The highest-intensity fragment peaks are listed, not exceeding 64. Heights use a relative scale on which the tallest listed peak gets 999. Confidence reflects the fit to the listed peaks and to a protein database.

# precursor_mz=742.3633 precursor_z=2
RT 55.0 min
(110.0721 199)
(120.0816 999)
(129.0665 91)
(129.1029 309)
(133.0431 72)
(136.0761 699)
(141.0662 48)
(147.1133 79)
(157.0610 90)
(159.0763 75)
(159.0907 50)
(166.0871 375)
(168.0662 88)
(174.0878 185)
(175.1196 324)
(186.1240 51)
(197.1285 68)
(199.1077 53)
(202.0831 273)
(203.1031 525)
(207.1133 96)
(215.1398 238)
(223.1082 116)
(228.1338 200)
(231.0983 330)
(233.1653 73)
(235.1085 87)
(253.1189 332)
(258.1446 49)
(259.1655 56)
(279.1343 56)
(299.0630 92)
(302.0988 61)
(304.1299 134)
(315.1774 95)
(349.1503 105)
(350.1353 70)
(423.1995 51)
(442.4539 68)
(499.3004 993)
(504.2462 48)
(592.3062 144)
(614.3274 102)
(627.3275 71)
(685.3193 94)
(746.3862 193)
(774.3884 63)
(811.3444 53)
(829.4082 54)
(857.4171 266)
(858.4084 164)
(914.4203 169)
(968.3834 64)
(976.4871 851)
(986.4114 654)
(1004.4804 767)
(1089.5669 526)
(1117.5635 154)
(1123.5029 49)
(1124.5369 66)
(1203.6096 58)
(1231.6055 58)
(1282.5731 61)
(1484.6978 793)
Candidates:
1. TEINRENFINSF [99%]
Modified residues: none | Formula: C65H98N18O22 | Monoisotopic mass: 1482.7103 Da | Intensity explained: 42% | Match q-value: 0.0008 | Source protein: Uncharacterized protein (FUT82_03980, A0A0B7GXF1) | Protein positions: 186-197 | Observed mass: 1482.712 Da | Order taken from the database: T1-E2, I3-R5, E6-N7
Peak labels: 120.0816 [F immonium] | 976.4871 [a8] | 1004.4804 [b8] | 1089.5669 [a9] | 203.1031 [a2] | 166.0871 [y1] | 253.1189 [y2] | 231.0983 [b2] | 857.4171 [b7] | 1117.5635 [b9] | 349.1503 [y3-H2O] | 614.3274 [b5] | 235.1085 [y2-H2O] | 627.3275 [y10²⁺] | 350.1353 [y3-NH3] | 1231.6055 [b10] | 1203.6096 [a10] | 504.2462 [internal-ENFI]

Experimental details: Experimental condition: material: cell pellet. Protease for the digest: trypsin. The instrument in this experiment was Q Exactive.